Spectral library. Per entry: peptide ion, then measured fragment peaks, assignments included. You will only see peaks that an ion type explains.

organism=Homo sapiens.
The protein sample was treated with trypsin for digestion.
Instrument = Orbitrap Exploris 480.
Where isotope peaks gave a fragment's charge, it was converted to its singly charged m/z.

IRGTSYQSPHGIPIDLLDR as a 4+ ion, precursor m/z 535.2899
(159.078,6) = internal GT;
(171.114,8) = internal GI;
(175.120,12) = y1+;
(290.147,8) = y2+;
(326.174,7) = internal PID;
(403.232,24) = y3+;
(516.318,19) = y4+;
(631.344,43) = y5+;
(640.337,3) = b12-H2O++;
(697.867,4) = b13++;
(1127.564,6) = b10+;
(1184.589,43) = b11+;
(1269.676,22) = a12+;
(1280.654,4) = b12-NH3+;
(1297.672,100) = b12+;
(1507.810,6) = b14+;
(1622.835,29) = b15+
Match confidence: near certain, 99%